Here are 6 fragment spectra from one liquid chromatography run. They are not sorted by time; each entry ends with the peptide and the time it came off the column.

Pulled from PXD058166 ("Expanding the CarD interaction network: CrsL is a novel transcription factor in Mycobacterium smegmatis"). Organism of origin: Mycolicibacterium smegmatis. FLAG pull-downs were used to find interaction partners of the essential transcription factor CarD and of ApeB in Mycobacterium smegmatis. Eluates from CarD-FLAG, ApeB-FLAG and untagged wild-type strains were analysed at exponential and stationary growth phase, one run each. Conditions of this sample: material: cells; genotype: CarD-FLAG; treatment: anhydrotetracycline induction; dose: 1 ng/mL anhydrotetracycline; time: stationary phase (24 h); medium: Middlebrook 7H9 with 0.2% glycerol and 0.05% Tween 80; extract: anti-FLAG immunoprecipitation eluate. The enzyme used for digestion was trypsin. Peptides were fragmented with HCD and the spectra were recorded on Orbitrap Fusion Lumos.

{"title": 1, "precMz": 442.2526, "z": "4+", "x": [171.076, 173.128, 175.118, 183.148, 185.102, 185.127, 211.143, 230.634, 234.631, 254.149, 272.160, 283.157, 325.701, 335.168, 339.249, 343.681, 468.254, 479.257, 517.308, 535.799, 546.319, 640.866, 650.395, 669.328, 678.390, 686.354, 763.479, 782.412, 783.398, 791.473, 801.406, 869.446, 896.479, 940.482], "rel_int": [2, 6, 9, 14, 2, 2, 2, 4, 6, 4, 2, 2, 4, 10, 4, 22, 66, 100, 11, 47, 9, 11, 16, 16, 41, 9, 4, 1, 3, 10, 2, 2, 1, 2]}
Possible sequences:
* ESLRPLLASLPERER (high, 99%)
Peak identities: {"y_8 2+": 479.257, "b_4-H2O": 468.254, "y_9 2+": 535.799, "b_6-H2O": 678.390, "y_5 2+": 343.681, "y_5-NH3": 669.328, "int PL-CO": 183.148, "y_13 3+": 517.308, "y_11 2+": 640.866, "y_5-NH3 2+": 335.168, "b_7-H2O": 791.473, "y_14 3+": 546.319, "y_5": 686.354, "y_1": 175.118, "b_4-H2O 2+": 234.631, "y_3 2+": 230.634, "int LAS-H2O": 254.149, "b_5-H2O 2+": 283.157, "int PL": 211.143, "int LAS": 272.160, "int LA": 185.127, "y_7-NH3": 869.446, "y_8-NH3": 940.482, "y_6-NH3": 782.412}
tR = 34.1 min

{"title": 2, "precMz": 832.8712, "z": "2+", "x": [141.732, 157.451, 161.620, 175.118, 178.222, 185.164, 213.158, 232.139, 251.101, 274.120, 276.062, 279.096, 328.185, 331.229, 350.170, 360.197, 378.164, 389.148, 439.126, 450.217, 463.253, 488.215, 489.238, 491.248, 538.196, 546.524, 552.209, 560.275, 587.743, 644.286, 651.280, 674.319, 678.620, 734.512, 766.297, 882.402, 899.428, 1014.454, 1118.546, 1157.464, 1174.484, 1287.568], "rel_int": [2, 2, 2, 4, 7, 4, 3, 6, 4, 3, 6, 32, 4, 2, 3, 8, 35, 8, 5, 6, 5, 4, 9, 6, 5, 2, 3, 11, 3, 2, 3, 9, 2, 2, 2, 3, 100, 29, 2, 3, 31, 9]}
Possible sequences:
* YDVLC[+57.0215]DPQNAEQGR (high, 99%)
Peak identities: {"y_8": 899.428, "b_3": 378.164, "b_2": 279.096, "y_10": 1174.484, "y_9": 1014.454, "y_5": 560.275, "y_11": 1287.568, "y_4": 489.238, "y_6": 674.319, "y_3": 360.197, "int LC[+57.0215]D": 389.148, "y_2": 232.139, "b_4": 491.248, "y_8 2+": 450.217, "int C[+57.0215]D": 276.062, "a_4": 463.253, "int DVLC[+57.0215]": 488.215, "a_2": 251.101, "int DVL": 328.185, "y_1": 175.118, "int VL-CO": 185.164, "b_5": 651.280, "y_8-NH3": 882.402, "a_3": 350.170, "y_10 2+": 587.743, "int LC[+57.0215]": 274.120, "y_10-NH3": 1157.464, "int VL": 213.158, "y_11 2+": 644.286, "b_6": 766.297}
tR = 30.9 min

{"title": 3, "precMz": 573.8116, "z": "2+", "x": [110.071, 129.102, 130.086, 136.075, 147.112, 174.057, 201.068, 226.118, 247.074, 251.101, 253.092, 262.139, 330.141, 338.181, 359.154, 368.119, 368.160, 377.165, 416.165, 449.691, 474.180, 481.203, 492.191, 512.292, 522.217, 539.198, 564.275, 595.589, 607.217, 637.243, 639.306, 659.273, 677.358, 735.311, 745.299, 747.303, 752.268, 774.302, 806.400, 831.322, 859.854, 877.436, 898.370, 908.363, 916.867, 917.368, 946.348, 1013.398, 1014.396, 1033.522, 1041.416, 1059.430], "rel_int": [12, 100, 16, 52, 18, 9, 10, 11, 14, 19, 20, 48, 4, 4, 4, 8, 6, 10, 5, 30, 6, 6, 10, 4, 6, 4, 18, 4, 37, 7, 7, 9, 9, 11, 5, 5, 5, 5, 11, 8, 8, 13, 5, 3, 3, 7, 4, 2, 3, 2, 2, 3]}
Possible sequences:
* LGVAELPEYR (high, 99%)
Peak identities: {"Y immonium": 136.075, "y_4": 564.275, "y_7": 877.436, "y_6": 806.400, "y_5": 677.358, "y_2": 338.181, "y_9": 1033.522}
tR = 38.5 min

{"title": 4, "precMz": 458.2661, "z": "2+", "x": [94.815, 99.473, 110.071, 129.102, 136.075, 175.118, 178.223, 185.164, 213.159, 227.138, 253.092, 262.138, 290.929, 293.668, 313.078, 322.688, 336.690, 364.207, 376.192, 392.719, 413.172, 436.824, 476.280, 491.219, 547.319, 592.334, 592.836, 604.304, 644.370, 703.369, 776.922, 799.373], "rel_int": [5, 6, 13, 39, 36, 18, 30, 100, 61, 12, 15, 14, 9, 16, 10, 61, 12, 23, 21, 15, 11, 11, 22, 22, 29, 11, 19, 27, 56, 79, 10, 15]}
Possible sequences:
* IVVIDSNR (high, 99%)
Peak identities: {"a_2": 185.164, "y_6": 703.369, "b_2": 213.159, "y_5": 604.304, "y_4": 491.219, "y_3": 376.192, "y_1": 175.118, "y_7-H2O 2+": 392.719}
tR = 22.1 min

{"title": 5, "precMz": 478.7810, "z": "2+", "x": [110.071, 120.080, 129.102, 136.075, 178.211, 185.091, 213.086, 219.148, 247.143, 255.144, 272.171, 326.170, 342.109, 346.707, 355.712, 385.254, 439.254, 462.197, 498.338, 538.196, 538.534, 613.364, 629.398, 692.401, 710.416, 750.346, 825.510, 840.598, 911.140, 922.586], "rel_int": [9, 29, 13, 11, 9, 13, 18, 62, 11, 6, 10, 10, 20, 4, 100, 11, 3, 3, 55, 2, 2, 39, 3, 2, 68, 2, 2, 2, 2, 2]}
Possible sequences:
* FVPDLLPR (high, 99%)
Peak identities: {"y_6 2+": 355.712, "y_6": 710.416, "a_2": 219.148, "y_4": 498.338, "y_5": 613.364, "F immonium": 120.080, "int PD": 213.086, "int PD-CO": 185.091, "b_2": 247.143, "y_3": 385.254, "y_2": 272.171, "int PDL": 326.170, "y_2-NH3": 255.144, "y_6-H2O 2+": 346.707, "int PDLL": 439.254, "y_6-H2O": 692.401}
tR = 45.9 min

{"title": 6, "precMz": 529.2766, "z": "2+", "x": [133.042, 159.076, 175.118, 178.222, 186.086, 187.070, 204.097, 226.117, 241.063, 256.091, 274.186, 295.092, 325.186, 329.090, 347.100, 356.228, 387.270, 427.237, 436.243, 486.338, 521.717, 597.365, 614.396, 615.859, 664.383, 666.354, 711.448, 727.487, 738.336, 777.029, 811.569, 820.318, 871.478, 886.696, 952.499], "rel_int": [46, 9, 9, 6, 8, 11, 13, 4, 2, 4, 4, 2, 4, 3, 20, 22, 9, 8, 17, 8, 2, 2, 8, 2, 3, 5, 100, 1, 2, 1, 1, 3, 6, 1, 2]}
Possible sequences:
* DAC[+57.0215]PQVLVR (high, 99%)
Peak identities: {"y_6": 711.448, "C(cam) immonium": 133.042, "y_6 2+": 356.228, "b_3": 347.100, "y_7 2+": 436.243, "b_2": 187.070, "a_2": 159.076, "y_1": 175.118, "y_3": 387.270, "y_5": 614.396, "y_4": 486.338, "y_7": 871.478, "int PQV": 325.186, "int PQ": 226.117, "y_2": 274.186, "b_3-H2O": 329.090, "y_5-NH3": 597.365}
tR = 27.1 min